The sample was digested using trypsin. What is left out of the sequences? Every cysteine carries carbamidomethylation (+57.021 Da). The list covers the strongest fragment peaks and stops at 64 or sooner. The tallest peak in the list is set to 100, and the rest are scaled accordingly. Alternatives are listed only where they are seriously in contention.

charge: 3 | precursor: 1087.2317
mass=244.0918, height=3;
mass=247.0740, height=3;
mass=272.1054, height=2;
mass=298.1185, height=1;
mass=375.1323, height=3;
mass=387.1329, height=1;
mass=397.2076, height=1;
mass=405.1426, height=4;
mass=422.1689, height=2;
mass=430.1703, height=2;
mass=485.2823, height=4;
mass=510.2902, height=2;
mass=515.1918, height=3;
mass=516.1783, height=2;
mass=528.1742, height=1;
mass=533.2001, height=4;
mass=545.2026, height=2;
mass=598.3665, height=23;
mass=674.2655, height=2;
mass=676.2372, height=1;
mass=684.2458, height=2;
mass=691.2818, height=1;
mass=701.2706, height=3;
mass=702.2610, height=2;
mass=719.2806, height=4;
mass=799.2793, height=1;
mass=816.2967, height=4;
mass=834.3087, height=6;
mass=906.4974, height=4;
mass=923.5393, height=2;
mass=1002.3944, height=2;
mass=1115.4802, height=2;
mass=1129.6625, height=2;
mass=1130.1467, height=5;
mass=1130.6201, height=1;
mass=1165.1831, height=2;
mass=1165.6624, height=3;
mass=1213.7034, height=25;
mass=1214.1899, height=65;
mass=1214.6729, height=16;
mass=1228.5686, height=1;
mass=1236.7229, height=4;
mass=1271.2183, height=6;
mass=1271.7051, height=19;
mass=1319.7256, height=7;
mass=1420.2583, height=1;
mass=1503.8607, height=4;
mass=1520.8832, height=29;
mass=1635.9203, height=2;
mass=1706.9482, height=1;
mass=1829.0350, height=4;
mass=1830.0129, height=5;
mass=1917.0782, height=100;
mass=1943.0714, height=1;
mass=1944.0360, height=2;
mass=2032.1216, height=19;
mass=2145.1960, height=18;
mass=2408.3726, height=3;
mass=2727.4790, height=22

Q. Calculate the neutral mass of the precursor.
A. 3258.673 Da, obtained as 3 × (m/z − 1.00728).

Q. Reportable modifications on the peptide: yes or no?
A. No, nothing to report.

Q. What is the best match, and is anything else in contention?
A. GTMDQWDPALIDPLADQRPVILTDIPGVGR, 99%

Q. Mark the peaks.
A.
mz,ion
244.0918,internal DQ
247.0740,internal MD
272.1054,b3-18
375.1323,internal MDQ
387.1329,b4-18
397.2076,internal DPAL
405.1426,b4
430.1703,internal DQW
485.2823,y5
510.2902,internal PALID
515.1918,b5-18
516.1783,b5-17
533.2001,b5
598.3665,y6
691.2818,a6
701.2706,b6-18
702.2610,b6-17
719.2806,b6
816.2967,b7-18
834.3087,b7
1002.3944,b9
1115.4802,b10
1129.6625,y21^2+
1165.1831,y22^2+
1213.7034,y23^2+
1228.5686,b11
1236.7229,y12
1271.2183,y24^2+
1503.8607,y14-17
1520.8832,y14
1635.9203,y15
1706.9482,y16
1917.0782,y18
2032.1216,y19
2145.1960,y20
2408.3726,y23-18
2727.4790,y25

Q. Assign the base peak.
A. m/z 1917.0782 is assigned as y18, that is, the last 18 residues (PLADQRPVILTDIPGVGR), charge 1+.